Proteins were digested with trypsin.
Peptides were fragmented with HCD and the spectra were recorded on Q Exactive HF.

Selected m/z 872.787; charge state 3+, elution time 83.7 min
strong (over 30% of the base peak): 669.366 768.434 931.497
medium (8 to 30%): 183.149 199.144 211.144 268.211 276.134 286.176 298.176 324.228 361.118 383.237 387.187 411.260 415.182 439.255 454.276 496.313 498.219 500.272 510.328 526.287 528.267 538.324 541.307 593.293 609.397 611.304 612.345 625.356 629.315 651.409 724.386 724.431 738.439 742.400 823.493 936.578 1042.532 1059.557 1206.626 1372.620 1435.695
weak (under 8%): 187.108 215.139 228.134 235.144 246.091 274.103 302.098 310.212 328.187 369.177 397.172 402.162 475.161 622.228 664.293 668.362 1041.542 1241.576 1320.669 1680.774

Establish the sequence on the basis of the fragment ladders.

A neutral mass of 2615.339 Da follows from the precursor at m/z 872.787 with charge 3+.

The y-ion series, read from the C-terminus, with a start of 19.018 (water plus a proton):
y? 268.211: +249.193 = a gap that this step does not resolve
y? 383.237: +115.026 = D
y? 454.276: +71.039 = A
y? 541.307: +87.031 = S
y? 612.345: +71.038 = A
y? 669.366: +57.021 = G
y? 768.434: +99.068 = V
y? 931.497: +163.063 = Y
y? 1059.557: +128.060 = Q
y? 1206.626: +147.069 = F
y? 1320.669: +114.043 = N
y? 1435.695: +115.026 = D
y? 1680.774: +245.079 = possibly M + N (order not shown)
From the last y ion up to MH+: 935.57 = a gap that this step does not resolve

b-ion ladder, read starting at the N-terminus, from a single proton (1.007):
b2 199.144: +198.137 = tentatively V + V
b3 286.176: +87.032 = S
b5 496.313: +210.137 = possibly L/I + P (order not shown)
b6 609.397: +113.084 = L/I
b7 724.431: +115.034 = D
b8 823.493: +99.062 = V
b9 936.578: +113.085 = L/I

So far the sequence reads [198.137 Da]S[210.137 Da]LDVL[245.079 Da]DNFQYVGASAD[249.193 Da], with masses in place of the unread parts. L stands for leucine or isoleucine, which have the same mass.

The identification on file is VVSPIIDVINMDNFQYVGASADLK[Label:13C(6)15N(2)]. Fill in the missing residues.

198.137: VV, 198.137 by calculation
210.137: PI, 210.137 by calculation
245.079: NM, 245.083 by calculation
249.193: LK[Label:13C(6)15N(2)], 249.193 by calculation
Total: 2615.340 Da calculated, 2615.339 Da from the precursor.

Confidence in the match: 99%
Assigned peaks: y2 (268.211), y3 (383.237), y4 (454.276), y5 (541.307), y6 (612.345), y7 (669.366), y8 (768.434), y9 (931.497), y10 (1059.557), y11 (1206.626), y12 (1320.669), y13 (1435.695), y15 (1680.774), b2 (199.144), b3 (286.176), b5 (496.313), b6 (609.397), b7 (724.431), b8 (823.493), b9 (936.578), y10-H2O (1041.542), y10-NH3 (1042.532), int PI-CO (183.149), int VS (187.108), int PI (211.144), int IN (228.134), int NM (246.091), int SAD (274.103), int FQ (276.134), int SPI (298.176), int PII (324.228), int IDV (328.187), int NMD (361.118), int SADL (387.187), int SPII (411.260), int PIID (439.255), int NMDN (475.161), int PIIDV (538.324), int PIIDVI (651.409)